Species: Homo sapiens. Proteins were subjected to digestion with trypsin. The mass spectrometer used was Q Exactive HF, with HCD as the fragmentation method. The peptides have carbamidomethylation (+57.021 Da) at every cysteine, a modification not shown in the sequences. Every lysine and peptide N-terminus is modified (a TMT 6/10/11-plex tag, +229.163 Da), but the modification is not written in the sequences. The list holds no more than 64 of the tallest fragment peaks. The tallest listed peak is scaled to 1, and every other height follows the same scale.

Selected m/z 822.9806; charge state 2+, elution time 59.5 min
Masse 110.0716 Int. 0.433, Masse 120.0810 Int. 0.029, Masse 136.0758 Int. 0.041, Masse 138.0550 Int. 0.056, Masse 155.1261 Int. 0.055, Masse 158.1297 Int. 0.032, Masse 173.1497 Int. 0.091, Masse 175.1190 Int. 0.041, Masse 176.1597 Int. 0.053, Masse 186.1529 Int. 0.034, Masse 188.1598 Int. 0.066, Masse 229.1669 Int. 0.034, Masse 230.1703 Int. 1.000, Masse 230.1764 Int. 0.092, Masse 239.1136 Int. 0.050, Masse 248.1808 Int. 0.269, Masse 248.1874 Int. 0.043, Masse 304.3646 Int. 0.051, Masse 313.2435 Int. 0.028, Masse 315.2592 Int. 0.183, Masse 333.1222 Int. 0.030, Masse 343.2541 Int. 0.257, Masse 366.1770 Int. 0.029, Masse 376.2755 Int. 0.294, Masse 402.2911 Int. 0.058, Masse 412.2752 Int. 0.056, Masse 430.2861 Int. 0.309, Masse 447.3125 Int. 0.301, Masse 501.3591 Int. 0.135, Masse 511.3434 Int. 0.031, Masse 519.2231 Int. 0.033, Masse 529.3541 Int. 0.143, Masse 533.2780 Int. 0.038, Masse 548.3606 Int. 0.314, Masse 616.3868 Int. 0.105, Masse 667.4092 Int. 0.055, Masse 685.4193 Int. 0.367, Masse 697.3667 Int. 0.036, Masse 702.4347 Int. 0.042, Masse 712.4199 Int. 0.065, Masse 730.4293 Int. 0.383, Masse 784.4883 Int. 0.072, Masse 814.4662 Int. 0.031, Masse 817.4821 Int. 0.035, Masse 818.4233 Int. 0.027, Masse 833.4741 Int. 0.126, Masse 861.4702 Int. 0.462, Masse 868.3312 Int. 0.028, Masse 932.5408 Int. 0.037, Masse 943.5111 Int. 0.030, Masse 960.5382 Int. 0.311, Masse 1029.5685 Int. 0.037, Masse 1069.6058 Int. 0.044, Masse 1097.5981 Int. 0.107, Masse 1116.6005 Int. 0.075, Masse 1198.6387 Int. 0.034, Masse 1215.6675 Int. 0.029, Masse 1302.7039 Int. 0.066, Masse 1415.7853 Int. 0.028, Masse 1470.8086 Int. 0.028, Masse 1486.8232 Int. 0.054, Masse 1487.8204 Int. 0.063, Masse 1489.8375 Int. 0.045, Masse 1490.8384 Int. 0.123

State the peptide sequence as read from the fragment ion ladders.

Precursor m/z 822.9806 at 2+ works out to 1643.947 Da neutral mass.

Starting from water plus a proton (19.018), the y series reads from the C-terminus:
y1 376.2755: +357.2577 = K(+229.16)
y2 447.3125: +71.0370 = A
y3 548.3606: +101.0481 = T
y4 685.4193: +137.0587 = H
y5 784.4883: +99.0690 = V
y7 1029.5685: +245.0802 = a gap that may be M + N (this step gives no order)
y8 1116.6005: +87.0320 = S
y9 1215.6675: +99.0670 = V
y10 1302.7039: +87.0364 = S
The whole peptide (MH+) lies 342.25 above the last y ion, matching L/I with the terminal +229.16

b ions read from the N-terminal end; the starting point is a proton (1.007):
b1 343.2541: +342.2468 = L/I with the terminal +229.16
b2 430.2861: +87.0320 = S
b3 529.3541: +99.0680 = V
b4 616.3868: +87.0327 = S
b5 730.4293: +114.0425 = N
b6 861.4702: +131.0409 = M
b7 960.5382: +99.0680 = V
b8 1097.5981: +137.0599 = H
b9 1198.6387: +101.0406 = T
Final b -> MH+ less water: 428.30 = a gap that may be A + K(+229.16) (this step gives no order)

The peptide LSVSNMVHTAK is the match, with a theoretical mass of 1643.943 Da. Note that the steps do not separate L from I.

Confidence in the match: near certain
Explained peaks:
- 110.07: imm H
- 230.17: tag ion
- 239.11: HT internal
- 315.26: a1
- 333.12: SNM internal
- 343.25: b1
- 376.28: y1
- 402.29: a2
- 412.28: b2-H2O
- 430.29: b2
- 447.31: y2
- 501.36: a3
- 511.34: b3-H2O
- 529.35: b3
- 548.36: y3
- 616.39: b4
- 667.41: y4-H2O
- 685.42: y4
- 702.43: a5
- 712.42: b5-H2O
- 730.43: b5
- 784.49: y5
- 814.47: parent-NH3 2+
- 833.47: a6
- 861.47: b6
- 932.54: a7
- 943.51: b7-NH3
- 960.54: b7
- 1029.57: y7
- 1069.61: a8
- 1097.60: b8
- 1116.60: y8
- 1198.64: b9
- 1215.67: y9
- 1302.70: y10